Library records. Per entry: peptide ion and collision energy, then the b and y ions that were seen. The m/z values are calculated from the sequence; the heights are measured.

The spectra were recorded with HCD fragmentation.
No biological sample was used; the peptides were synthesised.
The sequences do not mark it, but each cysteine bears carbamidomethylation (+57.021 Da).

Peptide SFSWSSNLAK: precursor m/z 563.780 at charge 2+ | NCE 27
147.113 3 y1
218.150 5 y2
235.108 35 b2
322.140 11 b3
331.234 2 y3
403.214 2 y7++
445.277 2 y4
446.730 4 y8++
520.264 2 y9++
532.309 9 y5
619.341 50 y6
805.420 32 y7
892.452 100 y8

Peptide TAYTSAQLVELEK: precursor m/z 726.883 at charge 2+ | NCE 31
147.113 33 y1
173.092 66 b2
276.155 16 y2
336.155 32 b3
389.239 28 y3
437.203 14 b4
518.282 55 y4
524.235 2 b5
595.272 3 b6
617.350 45 y5
640.840 2 y11++
730.435 42 y6
836.415 5 b8
858.493 34 y7
929.530 46 y8
935.483 2 b9
1016.562 100 y9
1064.526 2 b10
1117.610 92 y10
1280.673 38 y11
1351.710 3 y12

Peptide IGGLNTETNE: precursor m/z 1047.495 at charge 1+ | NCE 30
171.113 13 b2
228.134 100 b3
262.103 27 y2
341.218 20 b4
363.151 39 y3
455.261 39 b5
492.194 16 y4
556.309 30 b6
685.352 40 b7
786.399 16 b8

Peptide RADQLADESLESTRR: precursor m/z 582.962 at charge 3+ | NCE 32
175.119 30 y1
216.638 1 y3++
228.146 3 b2
236.119 2 b4++
260.154 25 y4++
292.661 1 b5++
324.675 5 y5++
328.180 5 b6++
343.172 36 b3
381.217 5 y6++
385.693 2 b7++
424.733 38 y7++
432.268 2 y3
450.215 3 b8++
471.231 18 b4
489.254 100 y8++
493.731 5 b9++
519.300 9 y4
546.768 5 y9++
550.273 1 b10++
582.286 9 y10++
584.315 17 b5
638.828 6 y11++
648.342 11 y5
655.352 15 b6
702.857 38 y12++
760.371 7 y13++
761.426 3 y6
770.379 61 b7
786.884 28 b14++
795.890 40 y14++
848.458 2 y7
899.422 18 b8
977.501 2 y8
986.454 15 b9
1092.528 1 y9
1099.538 3 b10
1163.565 2 y10
1228.580 8 b11